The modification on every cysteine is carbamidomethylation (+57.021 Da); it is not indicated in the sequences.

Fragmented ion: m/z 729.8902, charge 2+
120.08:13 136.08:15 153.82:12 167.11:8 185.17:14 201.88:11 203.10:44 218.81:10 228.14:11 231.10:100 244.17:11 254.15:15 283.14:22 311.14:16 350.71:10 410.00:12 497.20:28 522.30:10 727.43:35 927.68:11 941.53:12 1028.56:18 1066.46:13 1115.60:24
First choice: TEISSDVPATTLPK
Conf.: 0.90
PTMs: none | Precursor error: +3.1 ppm | Bond coverage: 6 of 13 | Protein: Outer envelope pore protein 37, chloroplastic (LOC112277960, A0A2K1ICQ5) | Species: Physcomitrium patens
Peaks accounted for: 203.10 = a2; 231.10 = b2; 244.17 = y2; 727.43 = y7; 941.53 = y9; 1028.56 = y10; 1115.60 = y11

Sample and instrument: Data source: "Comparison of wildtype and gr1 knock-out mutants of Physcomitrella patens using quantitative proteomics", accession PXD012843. Organism(s): Physcomitrium patens. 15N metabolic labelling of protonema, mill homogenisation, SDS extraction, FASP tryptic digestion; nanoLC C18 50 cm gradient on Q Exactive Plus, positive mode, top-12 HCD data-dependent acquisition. The sample: material: protonema; treatment: high light; time: 1 h; mixed genotypes: wild type background (plastid roGFP2 sensor line) and gr1 knockout. Protein digestion was performed with trypsin. Fragmentation mode: HCD.